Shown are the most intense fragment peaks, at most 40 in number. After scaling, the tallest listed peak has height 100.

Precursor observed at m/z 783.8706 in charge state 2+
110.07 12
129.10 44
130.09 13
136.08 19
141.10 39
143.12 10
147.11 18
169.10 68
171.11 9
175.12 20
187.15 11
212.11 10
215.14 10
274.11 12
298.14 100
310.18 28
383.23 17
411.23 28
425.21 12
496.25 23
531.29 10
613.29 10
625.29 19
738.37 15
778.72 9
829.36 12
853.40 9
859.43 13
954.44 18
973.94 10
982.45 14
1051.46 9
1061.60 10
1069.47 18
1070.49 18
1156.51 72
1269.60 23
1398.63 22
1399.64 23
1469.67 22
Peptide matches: {"PAEISDTDIEADYK": "firm"}
Modified residues: none
Monoisotopic mass: 1565.7097 Da
Explained intensity: 79%
Protein match: Periplasmic chaperone PpiD (C3Y92_03140, A0A4P6HMG5)
Location: 242-255
Measured neutral mass: 1565.727 Da
Residues whose order the peaks leave open: none
Fragment annotation: 129.10 y1-H2O, 130.09 y1-NH3, 136.08 immonium Y, 141.10 a2, 147.11 y1, 169.10 b2, 298.14 b3, 310.18 y2, 383.23 a4, 411.23 b4, 425.21 y3, 496.25 y4, 613.29 b6, 625.29 y5, 738.37 y6, 829.36 b8, 853.40 y7, 954.44 y8, 1051.46 y9-H2O, 1069.47 y9, 1156.51 y10, 1269.60 y11, 1398.63 y12, 1399.64 y12 iso1, 1469.67 y13

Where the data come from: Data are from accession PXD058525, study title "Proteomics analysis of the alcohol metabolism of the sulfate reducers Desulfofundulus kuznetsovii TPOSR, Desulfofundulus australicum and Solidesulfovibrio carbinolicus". Mid-exponential cells pelleted, sonicated, reduced (DTT), urea-denatured, acrylamide-alkylated, protein aggregation capture on magnetic beads, on-bead trypsin digestion, C8 cleanup; label-free nLC-MS/MS on Orbitrap Exploris 480. Experimental condition: material: cells; genotype: wild type; treatment: electron donor: methanol; dose: 20 mM; medium: sulfate basal medium with cobalt and vitamin B12; time: mid-exponential phase. Cleaved with trypsin. Setup: Orbitrap Exploris 480, HCD.